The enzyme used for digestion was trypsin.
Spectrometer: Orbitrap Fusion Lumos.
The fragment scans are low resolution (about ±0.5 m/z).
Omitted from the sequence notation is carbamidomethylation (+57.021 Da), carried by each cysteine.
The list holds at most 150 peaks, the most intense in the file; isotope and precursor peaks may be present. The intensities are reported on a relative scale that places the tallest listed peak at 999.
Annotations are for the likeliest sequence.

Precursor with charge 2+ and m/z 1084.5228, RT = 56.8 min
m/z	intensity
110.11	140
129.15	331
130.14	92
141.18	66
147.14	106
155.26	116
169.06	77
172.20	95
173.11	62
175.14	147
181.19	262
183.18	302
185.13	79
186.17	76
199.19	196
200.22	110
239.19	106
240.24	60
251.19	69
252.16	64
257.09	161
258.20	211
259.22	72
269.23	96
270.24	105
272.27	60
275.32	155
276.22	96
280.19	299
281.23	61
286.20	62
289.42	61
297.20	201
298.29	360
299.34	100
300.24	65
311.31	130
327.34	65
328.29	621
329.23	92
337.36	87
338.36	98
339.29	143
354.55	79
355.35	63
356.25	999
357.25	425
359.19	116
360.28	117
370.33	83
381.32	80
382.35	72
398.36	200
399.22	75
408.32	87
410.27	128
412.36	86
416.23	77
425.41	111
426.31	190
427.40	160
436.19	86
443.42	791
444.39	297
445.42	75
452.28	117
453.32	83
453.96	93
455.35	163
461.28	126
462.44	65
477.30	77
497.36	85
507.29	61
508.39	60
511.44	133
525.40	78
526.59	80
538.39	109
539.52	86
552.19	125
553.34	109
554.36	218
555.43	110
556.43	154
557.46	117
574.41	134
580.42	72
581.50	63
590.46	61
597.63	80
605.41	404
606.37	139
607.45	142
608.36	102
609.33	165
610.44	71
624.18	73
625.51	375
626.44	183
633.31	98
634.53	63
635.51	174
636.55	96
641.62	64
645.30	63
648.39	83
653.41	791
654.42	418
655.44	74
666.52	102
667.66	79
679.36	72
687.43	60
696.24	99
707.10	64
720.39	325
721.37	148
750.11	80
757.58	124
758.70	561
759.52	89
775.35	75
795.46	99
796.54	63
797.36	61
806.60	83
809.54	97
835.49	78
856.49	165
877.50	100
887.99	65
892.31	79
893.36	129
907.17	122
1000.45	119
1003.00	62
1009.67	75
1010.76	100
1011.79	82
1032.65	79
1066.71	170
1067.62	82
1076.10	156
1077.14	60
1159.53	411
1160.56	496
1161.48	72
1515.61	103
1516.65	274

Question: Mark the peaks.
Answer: 172.20 [a2], 175.14 [y1], 183.18 [b2-NH3], 239.19 [b3-H2O], 257.09 [b3], 328.29 [a4], 339.29 [b4-NH3], 356.25 [b4], 360.28 [y3], 425.41 [a5], 436.19 [b5-NH3], 453.32 [b5], 554.36 [b6], 580.42 [y11 2+], 605.41 [y5], 606.37 [y5 isotope], 625.51 [a7], 635.51 [b7-H2O], 636.55 [b7-H2O isotope], 653.41 [b7], 654.42 [b7 isotope], 720.39 [y6], 721.37 [y6 isotope], 758.70 [y15 2+], 835.49 [y7], 877.50 [b10-NH3], 892.31 [y8], 907.17 [y18 2+], 1009.67 [b11], 1066.71 [b12], 1067.62 [b12 isotope], 1159.53 [y11], 1515.61 [y15]

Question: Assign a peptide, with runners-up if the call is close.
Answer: KAGVPTVPGSDGPLGDDMNANR (confident, 99%)

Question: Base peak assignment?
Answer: For m/z 356.25, the assignment is b4: the first 4 residues (KAGV), charge 1+.

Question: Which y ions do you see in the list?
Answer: y1, y3, y5, y6, y7, y8, y11, y15 and y18.